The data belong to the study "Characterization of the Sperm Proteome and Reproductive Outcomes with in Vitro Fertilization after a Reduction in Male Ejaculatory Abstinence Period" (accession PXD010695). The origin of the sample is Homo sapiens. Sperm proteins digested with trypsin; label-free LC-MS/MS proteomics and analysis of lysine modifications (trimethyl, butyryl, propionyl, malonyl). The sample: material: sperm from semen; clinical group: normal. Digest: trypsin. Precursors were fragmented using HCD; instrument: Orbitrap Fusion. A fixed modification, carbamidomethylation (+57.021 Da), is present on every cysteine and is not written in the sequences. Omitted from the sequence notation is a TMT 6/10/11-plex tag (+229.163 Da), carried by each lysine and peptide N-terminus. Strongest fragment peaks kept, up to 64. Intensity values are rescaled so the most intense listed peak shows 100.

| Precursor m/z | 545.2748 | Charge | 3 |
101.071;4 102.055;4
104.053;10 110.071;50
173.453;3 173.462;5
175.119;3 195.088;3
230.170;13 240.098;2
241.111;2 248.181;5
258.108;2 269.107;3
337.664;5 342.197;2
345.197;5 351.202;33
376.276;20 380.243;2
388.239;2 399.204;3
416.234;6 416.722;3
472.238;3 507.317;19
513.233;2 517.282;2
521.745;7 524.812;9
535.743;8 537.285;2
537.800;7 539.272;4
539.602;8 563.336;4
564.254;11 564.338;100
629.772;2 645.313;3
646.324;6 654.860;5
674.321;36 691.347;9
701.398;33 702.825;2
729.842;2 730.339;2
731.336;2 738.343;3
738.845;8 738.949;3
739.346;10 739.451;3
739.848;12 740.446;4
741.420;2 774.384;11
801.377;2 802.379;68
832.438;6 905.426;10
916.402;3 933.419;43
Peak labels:
564.338,y3+
802.379,b5+
110.071,imm(H)
933.419,b6+
674.321,b4+
701.398,y4+
351.202,y4++
376.276,y1+
507.317,y2+
230.170,cleaved tag
774.384,a5+
564.254,b8++
905.426,a6+
104.053,imm(M)
535.743,b7++
539.602,precursor-NH3+++
416.234,b2+
832.438,y5+
646.324,a4+
345.197,b1+
101.071,imm(Q)
539.272,precursor-H2O+++
102.055,imm(E)
195.088,int HG
269.107,int MH
416.722,y5++
645.313,y9++
472.238,y6-NH3++
517.282,a3+
240.098,int EQ-H2O
629.772,b9++
241.111,int MH-CO
388.239,a2+
258.108,int EQ
Match: DAEEQMHGMK [confident, 99%]
Modified residues: only the fixed ones | Formula: C62[13C]8H114N16[15N]2O22S2 | Mass error: +1.2 ppm | Backbone bonds with an ion: 8 of 9 | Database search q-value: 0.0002 | Source protein: Coiled-coil domain-containing protein 136 (CCDC136, Q96JN2) | Position in protein: 305-314 | Neutral mass: 1632.803 Da | Order not fixed by the main ion series: none